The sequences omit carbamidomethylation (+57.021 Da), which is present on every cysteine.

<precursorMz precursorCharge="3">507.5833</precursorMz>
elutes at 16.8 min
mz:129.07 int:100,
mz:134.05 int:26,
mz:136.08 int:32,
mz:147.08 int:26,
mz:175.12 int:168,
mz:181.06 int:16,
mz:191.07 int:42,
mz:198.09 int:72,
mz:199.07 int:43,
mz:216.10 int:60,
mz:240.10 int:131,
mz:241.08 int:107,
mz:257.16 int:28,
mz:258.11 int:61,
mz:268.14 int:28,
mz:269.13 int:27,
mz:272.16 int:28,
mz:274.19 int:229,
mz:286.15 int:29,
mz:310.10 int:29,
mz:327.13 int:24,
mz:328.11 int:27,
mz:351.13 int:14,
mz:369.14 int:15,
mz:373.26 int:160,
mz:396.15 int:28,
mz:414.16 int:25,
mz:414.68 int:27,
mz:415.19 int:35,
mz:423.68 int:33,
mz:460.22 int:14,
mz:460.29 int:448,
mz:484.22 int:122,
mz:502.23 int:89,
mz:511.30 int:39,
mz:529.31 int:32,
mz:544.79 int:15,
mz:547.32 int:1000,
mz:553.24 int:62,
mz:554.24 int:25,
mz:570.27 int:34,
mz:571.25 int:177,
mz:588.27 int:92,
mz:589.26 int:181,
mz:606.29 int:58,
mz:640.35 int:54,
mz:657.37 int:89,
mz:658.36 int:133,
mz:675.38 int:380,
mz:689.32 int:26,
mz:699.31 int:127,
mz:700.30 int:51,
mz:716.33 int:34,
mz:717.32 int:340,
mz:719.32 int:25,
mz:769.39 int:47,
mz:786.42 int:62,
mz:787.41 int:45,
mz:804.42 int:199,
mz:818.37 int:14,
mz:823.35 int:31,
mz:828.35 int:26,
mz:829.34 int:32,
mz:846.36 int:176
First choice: Q(deam)RESSQEQSSVVR, very high
Monoisotopic mass: 1519.7227 Da; Intensity explained: 80%; Cleavages seen: 11 of 12; Taxon: Homo sapiens; Precursor neutral mass: 1519.728 Da; Residues whose order the peaks leave open: Q1-R2
Identified fragments: 175.12 = y1, 198.09 = internal SQ-H2O, 216.10 = internal SQ, 240.10 = internal QE-H2O, 257.16 = y2-NH3, 258.11 = internal QE, 268.14 = b2-H2O, 269.13 = b2-NH3, 274.19 = y2, 286.15 = b2, 373.26 = y3, 414.68 = b7-H2O^2, 415.19 = b3, 423.68 = b7^2, 460.29 = y4, 484.22 = b4-H2O, 502.23 = b4, 529.31 = y5-H2O, 547.32 = y5, 571.25 = b5-H2O, 589.26 = b5, 657.37 = y6-H2O, 658.36 = y6-NH3, 675.38 = y6, 689.32 = a6, 699.31 = b6-H2O, 717.32 = b6, 786.42 = y7-H2O, 804.42 = y7, 818.37 = a7, 828.35 = b7-H2O, 829.34 = b7-NH3, 846.36 = b7

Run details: Species sampled: Homo sapiens. The digest was prepared with trypsin. The experiment used HCD for fragmentation.